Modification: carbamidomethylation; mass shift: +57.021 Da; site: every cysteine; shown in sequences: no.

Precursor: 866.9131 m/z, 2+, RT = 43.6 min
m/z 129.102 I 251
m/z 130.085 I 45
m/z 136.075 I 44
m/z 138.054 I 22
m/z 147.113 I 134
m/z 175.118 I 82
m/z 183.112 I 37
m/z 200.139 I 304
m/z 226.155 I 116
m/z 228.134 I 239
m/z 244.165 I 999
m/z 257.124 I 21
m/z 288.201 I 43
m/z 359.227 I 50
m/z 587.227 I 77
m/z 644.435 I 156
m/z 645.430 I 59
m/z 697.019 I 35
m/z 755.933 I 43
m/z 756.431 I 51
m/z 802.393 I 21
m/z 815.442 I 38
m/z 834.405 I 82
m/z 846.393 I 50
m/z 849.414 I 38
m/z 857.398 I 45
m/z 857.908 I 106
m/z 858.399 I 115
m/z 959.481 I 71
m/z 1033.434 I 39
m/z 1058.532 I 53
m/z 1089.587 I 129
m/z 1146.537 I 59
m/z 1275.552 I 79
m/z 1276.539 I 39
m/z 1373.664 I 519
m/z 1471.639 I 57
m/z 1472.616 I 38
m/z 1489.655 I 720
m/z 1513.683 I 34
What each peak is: {"129.10": "y1-18", "130.09": "y1-17", "147.11": "y1", "200.14": "int. NI-28", "226.16": "y2-18", "228.13": "int. NI", "244.17": "y2", "802.39": "y14^2", "857.91": "prec-18^2", "858.40": "prec-17^2", "1033.43": "b9", "1275.55": "b11", "1471.64": "b13-18", "1472.62": "b13-17", "1489.66": "b13"}
Interpretation: EGREDGQFNIEVDPK [probable]
Matched intensity: 64% | Backbone bonds with an ion: 5 of 14 | Protein match: GMP synthase (glutamine-hydrolyzing) (A0A7M7QSJ6) | Location: 126-140 | Measured neutral mass: 1731.812 Da | Stretches of unproven order: G2-N9, I10-E11, V12-D13

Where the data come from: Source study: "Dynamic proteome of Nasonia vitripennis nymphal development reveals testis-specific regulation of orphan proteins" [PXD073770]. Organism of origin: Nasonia vitripennis. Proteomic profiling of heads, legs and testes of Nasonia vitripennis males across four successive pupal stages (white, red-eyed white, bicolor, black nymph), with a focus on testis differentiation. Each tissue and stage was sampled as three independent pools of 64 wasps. Proteolytic enzyme: trypsin. The mass spectrometer used for acquisition was Q Exactive HF.